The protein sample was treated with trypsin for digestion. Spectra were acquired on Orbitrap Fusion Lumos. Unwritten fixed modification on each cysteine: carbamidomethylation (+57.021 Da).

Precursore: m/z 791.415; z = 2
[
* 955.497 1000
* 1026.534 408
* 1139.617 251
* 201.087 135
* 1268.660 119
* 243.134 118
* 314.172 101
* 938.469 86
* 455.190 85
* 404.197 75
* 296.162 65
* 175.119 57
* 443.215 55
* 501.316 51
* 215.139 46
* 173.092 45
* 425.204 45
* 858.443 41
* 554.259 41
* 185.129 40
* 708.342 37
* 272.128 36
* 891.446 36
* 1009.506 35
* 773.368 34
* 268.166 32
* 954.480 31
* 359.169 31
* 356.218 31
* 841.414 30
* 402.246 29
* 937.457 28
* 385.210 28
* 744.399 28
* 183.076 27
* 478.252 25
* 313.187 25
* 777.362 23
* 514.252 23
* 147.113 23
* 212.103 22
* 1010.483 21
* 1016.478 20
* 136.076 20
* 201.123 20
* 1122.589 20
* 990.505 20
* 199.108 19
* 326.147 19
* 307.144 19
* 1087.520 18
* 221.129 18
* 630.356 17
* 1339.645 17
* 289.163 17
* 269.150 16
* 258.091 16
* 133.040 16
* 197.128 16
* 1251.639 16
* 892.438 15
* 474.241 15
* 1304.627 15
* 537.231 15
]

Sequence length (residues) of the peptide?
The peptide has 14 residues.

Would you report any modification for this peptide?
Negative.

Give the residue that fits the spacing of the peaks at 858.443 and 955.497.
Peak-to-peak difference 97.054; matches proline (P), residue mass 97.053.

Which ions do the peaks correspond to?
955.497 is y_8 | 1026.534 is y_9 | 1139.617 is y_10 | 201.087 is b_2 | 1268.660 is y_11 | 243.134 is LE internal | 314.172 is b_3 | 938.469 is y_8-NH3 | 455.190 is PNNE internal | 296.162 is b_3-H2O | 175.119 is y_1 | 443.215 is b_4 | 501.316 is y_4 | 215.139 is LE-CO internal | 173.092 is a_2 | 425.204 is b_4-H2O | 858.443 is y_7 | 554.259 is PNNEV internal | 185.129 is AL internal | 1009.506 is y_9-NH3 | 356.218 is LEL internal | 841.414 is y_7-NH3 | 402.246 is y_3 | 744.399 is y_6 | 183.076 is b_2-H2O | 478.252 is y_8++ | 212.103 is PN internal | 1122.589 is y_10-NH3 | 326.147 is PNN internal | 630.356 is y_5 | 289.163 is y_2 | 1251.639 is y_11-NH3

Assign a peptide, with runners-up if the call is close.
EALELAPNNEVINR
Assignment confidence: 99%

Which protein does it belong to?
Uncharacterized protein (g.24828, A0A1B6GZX3, Cuerna arida), residues 297 to 310; number of other genes with the same peptide: 3.

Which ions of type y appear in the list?
y1, y2, y3, y4, y5, y6, y7, y8, y9, y10 and y11.